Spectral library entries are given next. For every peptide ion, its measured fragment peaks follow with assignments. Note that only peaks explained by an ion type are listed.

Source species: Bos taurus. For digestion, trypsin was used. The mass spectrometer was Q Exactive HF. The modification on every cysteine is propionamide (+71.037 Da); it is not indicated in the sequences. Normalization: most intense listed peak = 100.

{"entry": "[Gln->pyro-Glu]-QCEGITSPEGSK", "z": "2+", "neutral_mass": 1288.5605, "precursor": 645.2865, "mzs": [102.0550, 129.1030, 147.1128, 258.0919, 286.0860, 472.1508, 499.2493, 517.2591, 604.2906, 705.3401, 875.4366], "intensities": [25, 28, 19, 32, 77, 65, 19, 56, 37, 100, 22], "label": ["imm(E)", "y(1)-H2O", "y(1)", "a(2)", "b(2)", "b(4)", "y(5)-H2O", "y(5)", "y(6)", "y(7)", "y(9)"]}
Estimated confidence: confident, 99%

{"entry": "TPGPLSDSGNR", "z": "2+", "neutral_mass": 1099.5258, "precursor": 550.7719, "mzs": [86.0967, 112.0875, 171.1121, 175.1186, 199.1069, 414.2096, 423.2075, 433.2169, 451.7176, 500.2480, 541.7629, 548.2505, 553.3082, 635.2681, 845.4004, 902.4266], "intensities": [53, 13, 47, 40, 35, 34, 41, 22, 31, 100, 31, 16, 36, 64, 19, 47], "label": ["imm(L/I)", "imm(R-NH3)", "a(2)", "y(1)", "b(2)", "y(8)-H2O 2+", "y(8) 2+", "y(4)", "y(9) 2+", "y(10) 2+", "prec-H2O 2+", "y(5)", "b(6)", "y(6)", "y(8)", "y(9)"]}
Estimated confidence: confident, 99%

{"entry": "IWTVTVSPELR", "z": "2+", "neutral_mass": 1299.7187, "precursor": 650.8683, "mzs": [102.0551, 158.0928, 159.0922, 175.1192, 272.1775, 288.2037, 300.1723, 383.2101, 492.2804, 514.2973, 601.3287, 700.3981, 801.4488, 900.5151, 901.5146, 1001.5649], "intensities": [20, 17, 21, 70, 44, 25, 47, 25, 21, 17, 54, 38, 92, 40, 44, 100], "label": ["imm(E)", "y(1)-NH3", "imm(W)", "y(1)", "a(2)", "y(2)", "b(2)", "b(3)-H2O", "y(9)-H2O 2+", "y(4)", "b(5)", "b(6)", "y(7)", "y(8)", "y(8) iso1", "y(9)"]}
Estimated confidence: confident, 99%